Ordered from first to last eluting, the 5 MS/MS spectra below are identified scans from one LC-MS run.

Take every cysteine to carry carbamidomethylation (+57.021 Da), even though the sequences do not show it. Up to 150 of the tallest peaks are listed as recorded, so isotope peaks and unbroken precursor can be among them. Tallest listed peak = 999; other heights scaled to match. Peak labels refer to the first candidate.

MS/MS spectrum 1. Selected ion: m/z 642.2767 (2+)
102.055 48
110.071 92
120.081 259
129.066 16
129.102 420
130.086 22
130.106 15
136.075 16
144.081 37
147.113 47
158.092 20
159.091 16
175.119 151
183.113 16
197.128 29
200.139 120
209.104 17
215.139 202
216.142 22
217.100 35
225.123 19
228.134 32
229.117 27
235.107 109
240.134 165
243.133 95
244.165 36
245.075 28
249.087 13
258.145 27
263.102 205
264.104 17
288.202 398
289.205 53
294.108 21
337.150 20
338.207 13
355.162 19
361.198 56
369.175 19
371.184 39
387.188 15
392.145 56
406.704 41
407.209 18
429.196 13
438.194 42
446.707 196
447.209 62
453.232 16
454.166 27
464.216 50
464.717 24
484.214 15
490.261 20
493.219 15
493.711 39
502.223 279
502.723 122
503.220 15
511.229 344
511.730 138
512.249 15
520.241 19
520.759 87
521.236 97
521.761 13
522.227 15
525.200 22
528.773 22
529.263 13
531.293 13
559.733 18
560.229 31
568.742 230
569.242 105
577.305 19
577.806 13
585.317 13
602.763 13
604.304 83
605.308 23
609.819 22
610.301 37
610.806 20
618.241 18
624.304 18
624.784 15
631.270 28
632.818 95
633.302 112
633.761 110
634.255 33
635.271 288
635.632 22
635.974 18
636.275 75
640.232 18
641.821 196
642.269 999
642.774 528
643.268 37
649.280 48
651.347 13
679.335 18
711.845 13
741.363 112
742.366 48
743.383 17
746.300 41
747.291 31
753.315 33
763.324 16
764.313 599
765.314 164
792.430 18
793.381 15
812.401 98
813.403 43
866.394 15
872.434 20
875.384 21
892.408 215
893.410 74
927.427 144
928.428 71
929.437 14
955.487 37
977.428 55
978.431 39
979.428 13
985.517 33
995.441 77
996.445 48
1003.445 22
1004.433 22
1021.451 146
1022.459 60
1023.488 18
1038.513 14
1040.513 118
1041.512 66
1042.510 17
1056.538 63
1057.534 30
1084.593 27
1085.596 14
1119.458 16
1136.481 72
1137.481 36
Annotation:
y5: 764.313
y7²⁺: 511.229
y4: 635.271
immonium F: 120.081
y8²⁺: 568.742
y6: 892.408
b2: 263.102
y6²⁺: 446.707
internal-EK-H2O: 240.134
y5 iso1: 765.314
y1: 175.119
y7: 1021.451
y7²⁺ iso1: 511.730
prec-NH3²⁺: 633.761
a2: 235.107
y8²⁺ iso1: 569.242
y4 iso1: 636.275
y6 iso1: 893.410
y8: 1136.481
y6²⁺ iso1: 447.209
y7 iso1: 1022.459
y2: 361.198
b3: 392.145
b5: 649.280
immonium E: 102.055
y6-NH3²⁺: 438.194
b6-NH3: 746.300
y8 iso1: 1137.481
y5-NH3: 747.291
y8-NH3²⁺: 560.229
b5-H2O: 631.270
internal-DE: 245.075
internal-EK: 258.145
y7-H2O: 1003.445
y7-NH3: 1004.433
y6-NH3: 875.384
y1-NH3: 158.092
internal-EKE-H2O: 369.175
b4: 520.241
y4-NH3: 618.241
y8-H2O²⁺: 559.733
b2 iso1: 264.104
b6: 763.324
immonium W: 159.091
y8-NH3: 1119.458
y3-H2O: 503.220
internal-EKE: 387.188
Likeliest peptide: FDEKENCWR - 99%
PTMs: only the fixed ones | Neutral mass: 1282.539 Da | Termini: one end was not made by the enzyme

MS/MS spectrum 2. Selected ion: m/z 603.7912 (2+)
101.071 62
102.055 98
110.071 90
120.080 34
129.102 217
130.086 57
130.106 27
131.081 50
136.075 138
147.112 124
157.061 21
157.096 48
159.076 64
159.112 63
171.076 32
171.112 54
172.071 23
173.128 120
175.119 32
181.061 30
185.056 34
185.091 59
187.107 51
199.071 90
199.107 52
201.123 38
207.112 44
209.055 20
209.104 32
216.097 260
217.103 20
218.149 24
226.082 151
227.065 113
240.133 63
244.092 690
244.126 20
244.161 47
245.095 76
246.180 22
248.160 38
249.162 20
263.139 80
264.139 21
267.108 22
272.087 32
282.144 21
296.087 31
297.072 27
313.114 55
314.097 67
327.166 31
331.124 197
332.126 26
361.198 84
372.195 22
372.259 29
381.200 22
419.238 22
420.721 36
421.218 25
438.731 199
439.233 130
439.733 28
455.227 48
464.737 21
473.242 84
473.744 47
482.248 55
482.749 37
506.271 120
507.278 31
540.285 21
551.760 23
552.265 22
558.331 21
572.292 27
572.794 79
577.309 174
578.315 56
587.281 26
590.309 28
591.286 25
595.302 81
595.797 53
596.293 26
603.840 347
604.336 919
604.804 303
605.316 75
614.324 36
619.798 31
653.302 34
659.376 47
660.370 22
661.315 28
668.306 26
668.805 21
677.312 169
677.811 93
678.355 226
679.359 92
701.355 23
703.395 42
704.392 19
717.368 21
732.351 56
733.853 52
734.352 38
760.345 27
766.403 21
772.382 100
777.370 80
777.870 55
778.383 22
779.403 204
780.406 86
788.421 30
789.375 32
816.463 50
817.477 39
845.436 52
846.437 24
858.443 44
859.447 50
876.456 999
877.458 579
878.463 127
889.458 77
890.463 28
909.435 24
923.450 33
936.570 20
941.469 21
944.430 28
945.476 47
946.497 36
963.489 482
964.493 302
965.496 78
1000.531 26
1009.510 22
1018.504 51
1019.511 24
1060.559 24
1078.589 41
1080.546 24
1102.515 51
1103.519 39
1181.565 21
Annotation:
y8: 876.456
b2: 244.092
y8 iso1: 877.458
y9: 963.489
y9 iso1: 964.493
a2: 216.097
y6: 678.355
y7: 779.403
y8²⁺: 438.731
b3: 331.124
y5: 577.309
b2-H2O: 226.082
y8²⁺ iso1: 439.233
y8 iso2: 878.463
y4: 506.271
b2-NH3: 227.065
immonium E: 102.055
y6 iso1: 679.359
y7 iso1: 780.406
y9-H2O²⁺: 473.242
y2: 263.139
y9 iso2: 965.496
b2 iso1: 245.095
b3-NH3: 314.097
internal-AS: 159.076
internal-SP: 185.091
y5 iso1: 578.315
b3-H2O: 313.114
y9²⁺: 482.248
internal-PT-CO: 171.112
internal-PT: 199.107
internal-AS-CO: 131.081
internal-SP-CO: 157.096
y9-H2O²⁺ iso1: 473.744
y9-H2O: 945.476
y8-H2O: 858.443
y9²⁺ iso1: 482.749
internal-PTTASR: 614.324
immonium F: 120.080
y4 iso1: 507.278
y8²⁺ iso2: 439.733
b3 iso1: 332.126
y7-H2O²⁺: 381.200
y3: 419.238
a2 iso1: 217.103
Likeliest peptide: NESPTTASRPF - 99%
PTMs: none | Neutral mass: 1205.568 Da | Termini: one end was not made by the enzyme

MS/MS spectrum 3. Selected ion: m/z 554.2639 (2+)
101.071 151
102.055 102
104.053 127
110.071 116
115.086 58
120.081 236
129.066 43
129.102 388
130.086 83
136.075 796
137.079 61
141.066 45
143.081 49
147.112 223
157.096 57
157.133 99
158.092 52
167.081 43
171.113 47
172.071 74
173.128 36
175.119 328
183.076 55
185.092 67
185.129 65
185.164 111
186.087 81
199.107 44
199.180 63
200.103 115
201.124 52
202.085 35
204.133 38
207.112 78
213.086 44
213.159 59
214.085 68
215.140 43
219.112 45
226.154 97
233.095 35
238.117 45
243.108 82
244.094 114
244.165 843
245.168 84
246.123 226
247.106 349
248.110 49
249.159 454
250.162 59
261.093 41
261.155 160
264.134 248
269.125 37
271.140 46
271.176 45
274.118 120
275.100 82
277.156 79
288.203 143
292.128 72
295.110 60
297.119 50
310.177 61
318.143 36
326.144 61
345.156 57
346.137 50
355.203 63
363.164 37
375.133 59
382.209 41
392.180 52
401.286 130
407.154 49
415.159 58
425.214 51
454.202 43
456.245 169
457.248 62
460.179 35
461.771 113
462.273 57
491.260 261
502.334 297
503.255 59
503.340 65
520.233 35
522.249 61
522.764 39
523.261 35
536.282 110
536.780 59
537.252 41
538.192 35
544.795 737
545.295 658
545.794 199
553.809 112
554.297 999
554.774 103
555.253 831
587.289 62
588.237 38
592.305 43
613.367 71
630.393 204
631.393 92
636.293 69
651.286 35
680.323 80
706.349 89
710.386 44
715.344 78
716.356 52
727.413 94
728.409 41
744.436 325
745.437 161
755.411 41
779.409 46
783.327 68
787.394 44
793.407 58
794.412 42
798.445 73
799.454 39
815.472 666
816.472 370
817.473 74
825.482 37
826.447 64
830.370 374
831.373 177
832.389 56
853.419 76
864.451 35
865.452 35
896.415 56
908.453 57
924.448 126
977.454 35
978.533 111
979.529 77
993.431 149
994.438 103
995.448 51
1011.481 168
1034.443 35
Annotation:
y2: 244.165
immonium Y: 136.075
a2: 249.159
y1-H2O: 129.102
y7: 830.370
y1: 147.112
y7 iso1: 831.373
y4: 456.245
immonium Q: 101.071
y8: 993.431
immonium M: 104.053
y8 iso1: 994.438
y2-H2O: 226.154
y2 iso1: 245.168
y1-NH3: 130.086
b2: 277.156
y6: 715.344
y4 iso1: 457.248
y5: 587.289
immonium Y iso1: 137.079
a2 iso1: 250.162
internal-DQM: 375.133
b3: 392.180
y8 iso2: 995.448
internal-YDQ: 407.154
internal-YDQM: 538.192
b5: 651.286
Likeliest peptide: LYDQMPDPK isolated at M+1 - 99%
PTMs: none | Neutral mass: 1106.513 Da (M+1 peak)

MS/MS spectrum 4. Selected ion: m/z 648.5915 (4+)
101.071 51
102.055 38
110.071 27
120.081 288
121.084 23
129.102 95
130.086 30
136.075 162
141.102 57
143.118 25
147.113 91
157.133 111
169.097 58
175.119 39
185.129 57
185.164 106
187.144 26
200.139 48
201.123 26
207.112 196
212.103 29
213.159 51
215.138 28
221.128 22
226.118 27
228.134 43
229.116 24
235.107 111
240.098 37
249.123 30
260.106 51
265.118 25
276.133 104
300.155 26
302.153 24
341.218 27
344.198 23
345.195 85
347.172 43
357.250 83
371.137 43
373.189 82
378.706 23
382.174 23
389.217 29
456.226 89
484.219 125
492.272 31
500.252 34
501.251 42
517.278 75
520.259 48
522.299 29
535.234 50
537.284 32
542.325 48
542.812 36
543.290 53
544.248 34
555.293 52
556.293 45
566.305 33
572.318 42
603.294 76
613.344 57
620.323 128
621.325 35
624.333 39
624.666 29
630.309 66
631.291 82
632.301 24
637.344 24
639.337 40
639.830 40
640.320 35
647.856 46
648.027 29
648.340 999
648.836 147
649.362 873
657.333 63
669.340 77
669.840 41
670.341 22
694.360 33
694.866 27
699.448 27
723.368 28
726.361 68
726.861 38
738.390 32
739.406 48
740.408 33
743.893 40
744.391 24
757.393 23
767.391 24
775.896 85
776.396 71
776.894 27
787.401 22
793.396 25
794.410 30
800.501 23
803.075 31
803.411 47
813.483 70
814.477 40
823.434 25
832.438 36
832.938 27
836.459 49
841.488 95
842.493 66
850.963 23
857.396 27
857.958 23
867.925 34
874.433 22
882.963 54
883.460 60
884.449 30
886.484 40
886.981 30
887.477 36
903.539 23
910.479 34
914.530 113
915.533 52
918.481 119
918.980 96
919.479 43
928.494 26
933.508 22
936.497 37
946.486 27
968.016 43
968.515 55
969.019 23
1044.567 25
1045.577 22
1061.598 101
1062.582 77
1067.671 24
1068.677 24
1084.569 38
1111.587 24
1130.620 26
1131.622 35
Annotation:
immonium F: 120.081
y16²⁺: 918.481
internal-AFG: 276.133
y16²⁺ iso1: 918.980
y13²⁺: 775.896
b4: 373.189
y11²⁺: 669.340
y13²⁺ iso1: 776.396
y12²⁺: 726.361
b7: 657.333
y15²⁺ iso1: 883.460
b2: 169.097
a2: 141.102
y17²⁺ iso1: 968.515
y15²⁺: 882.963
y14³⁺: 555.293
immonium Q: 101.071
internal-PEHR: 520.259
y16²⁺ iso2: 919.479
y17²⁺: 968.016
y11²⁺ iso1: 669.840
y16-CH4SO²⁺: 886.484
y13-CH4SO²⁺: 743.893
y1: 175.119
b18³⁺: 624.333
immonium E: 102.055
y12²⁺ iso1: 726.861
y14²⁺: 832.438
y16-CH4SO²⁺ iso2: 887.477
b10-H2O: 910.479
b6: 544.248
y12-CH4SO²⁺: 694.360
b8-H2O: 738.390
y16-CH4SO²⁺ iso1: 886.981
b18³⁺ iso1: 624.666
immonium H: 110.071
y12-CH4SO²⁺ iso1: 694.866
y13²⁺ iso2: 776.894
y14²⁺ iso1: 832.938
b10: 928.494
y14-H2O²⁺: 823.434
y13-CH4SO²⁺ iso1: 744.391
y9: 1111.587
y11-CH4SO²⁺: 637.344
y17²⁺ iso2: 969.019
immonium F iso1: 121.084
y15-CH4SO²⁺: 850.963
y11²⁺ iso2: 670.341
Likeliest peptide: PAFGGNIVATIVNPEHRPQM[Oxidation]ATVR - 90%
PTMs: oxidation on M20 | Neutral mass: 2590.337 Da

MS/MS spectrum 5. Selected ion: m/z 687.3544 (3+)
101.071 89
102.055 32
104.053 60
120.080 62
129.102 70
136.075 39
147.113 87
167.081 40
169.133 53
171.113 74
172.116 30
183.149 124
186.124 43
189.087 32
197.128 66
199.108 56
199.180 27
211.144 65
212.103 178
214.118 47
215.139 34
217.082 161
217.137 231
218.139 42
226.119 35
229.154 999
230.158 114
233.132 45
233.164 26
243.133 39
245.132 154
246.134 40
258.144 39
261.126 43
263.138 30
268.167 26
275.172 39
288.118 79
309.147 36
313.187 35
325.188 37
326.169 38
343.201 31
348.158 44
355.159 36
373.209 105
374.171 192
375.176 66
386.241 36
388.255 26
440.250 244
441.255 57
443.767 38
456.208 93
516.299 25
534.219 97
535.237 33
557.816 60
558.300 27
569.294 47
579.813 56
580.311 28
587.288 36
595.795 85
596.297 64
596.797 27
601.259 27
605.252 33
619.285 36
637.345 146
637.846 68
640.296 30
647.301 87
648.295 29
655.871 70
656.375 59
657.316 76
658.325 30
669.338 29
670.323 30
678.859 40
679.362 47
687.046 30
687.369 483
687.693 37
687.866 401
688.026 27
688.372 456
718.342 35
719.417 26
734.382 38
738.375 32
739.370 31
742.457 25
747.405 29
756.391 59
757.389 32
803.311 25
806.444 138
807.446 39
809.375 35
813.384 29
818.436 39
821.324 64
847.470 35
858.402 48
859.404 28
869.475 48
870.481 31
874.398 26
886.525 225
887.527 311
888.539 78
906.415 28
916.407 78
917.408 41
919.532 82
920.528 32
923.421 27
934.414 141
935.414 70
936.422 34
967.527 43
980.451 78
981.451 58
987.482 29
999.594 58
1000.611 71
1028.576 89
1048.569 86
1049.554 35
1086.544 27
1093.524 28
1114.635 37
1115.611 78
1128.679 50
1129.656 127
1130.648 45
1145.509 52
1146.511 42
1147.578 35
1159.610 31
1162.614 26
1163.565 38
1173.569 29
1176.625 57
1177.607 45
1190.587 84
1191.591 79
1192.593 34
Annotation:
y3: 373.209
a2: 101.071
y1: 147.113
y11²⁺: 595.795
y11: 1190.587
y11 iso1: 1191.591
y9: 980.451
b7: 657.316
y1-H2O: 129.102
y11²⁺ iso1: 596.297
immonium F: 120.080
immonium M: 104.053
b8: 756.391
y9 iso1: 981.451
b9: 869.475
y2-H2O: 258.144
y5-H2O: 587.288
y7: 809.375
y11 iso2: 1192.593
b8-H2O: 738.375
immonium E: 102.055
b8 iso1: 757.389
b9 iso1: 870.481
b7-NH3: 640.296
b7 iso1: 658.325
y11-NH3: 1173.569
y8-NH3: 906.415
y10: 1093.524
y8: 923.421
y11²⁺ iso2: 596.797
Likeliest peptide: AGDTVNVVLPLGNGFTMPEK isolated at M+1 - 85%
PTMs: none | Neutral mass: 2059.041 Da (M+1 peak)

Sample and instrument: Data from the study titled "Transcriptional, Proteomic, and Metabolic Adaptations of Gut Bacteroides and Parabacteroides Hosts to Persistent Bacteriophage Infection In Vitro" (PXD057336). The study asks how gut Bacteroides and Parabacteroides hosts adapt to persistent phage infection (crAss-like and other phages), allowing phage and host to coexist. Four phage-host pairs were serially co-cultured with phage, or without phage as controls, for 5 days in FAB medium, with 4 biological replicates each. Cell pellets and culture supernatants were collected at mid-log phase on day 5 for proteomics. The digest was prepared with trypsin. Instrument: Orbitrap Exploris 480, HCD.